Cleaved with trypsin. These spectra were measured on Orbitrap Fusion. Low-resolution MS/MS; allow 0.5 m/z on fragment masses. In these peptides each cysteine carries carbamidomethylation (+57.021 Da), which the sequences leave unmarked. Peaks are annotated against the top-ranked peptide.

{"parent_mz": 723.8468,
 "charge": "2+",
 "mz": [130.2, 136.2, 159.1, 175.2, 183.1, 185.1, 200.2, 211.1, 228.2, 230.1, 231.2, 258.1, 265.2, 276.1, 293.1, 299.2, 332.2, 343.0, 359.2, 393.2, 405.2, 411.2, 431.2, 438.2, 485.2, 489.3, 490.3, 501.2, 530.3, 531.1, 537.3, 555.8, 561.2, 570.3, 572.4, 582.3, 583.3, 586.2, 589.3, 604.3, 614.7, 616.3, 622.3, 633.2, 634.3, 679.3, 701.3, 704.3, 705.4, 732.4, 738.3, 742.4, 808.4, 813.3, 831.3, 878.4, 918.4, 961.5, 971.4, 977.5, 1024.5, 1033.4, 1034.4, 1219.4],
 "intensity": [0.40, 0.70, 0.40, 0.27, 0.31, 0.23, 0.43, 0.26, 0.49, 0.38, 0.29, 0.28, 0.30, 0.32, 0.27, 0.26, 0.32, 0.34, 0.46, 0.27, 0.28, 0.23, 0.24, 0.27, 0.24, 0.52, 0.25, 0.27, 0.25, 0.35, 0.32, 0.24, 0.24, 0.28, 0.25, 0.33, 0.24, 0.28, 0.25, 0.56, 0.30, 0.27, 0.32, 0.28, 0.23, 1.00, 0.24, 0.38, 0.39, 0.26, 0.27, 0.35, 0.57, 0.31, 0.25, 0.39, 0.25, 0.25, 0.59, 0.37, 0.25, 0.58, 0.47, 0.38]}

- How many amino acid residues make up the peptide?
  12 residues.

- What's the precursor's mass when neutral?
  Using (m/z − 1.00728) × 2, the mass is 1445.679 Da.

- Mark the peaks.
    489.3 y4
  604.3 y5 +D
  359.2 y6^2+ +I
  831.3 y7 +N
  1033.4 y9 +SD
  1219.4 y10 +W
  501.2 b4
  616.3 b5 +D
  586.2 y5-H2O
  211.1 b2-NH3
  200.2 a2
  228.2 b2 or y2-H2O
  159.1 imm W
  1034.4 y9 iso1

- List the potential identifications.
  INWSDNIDENVK
Probability: 99%
Close rivals: none in contention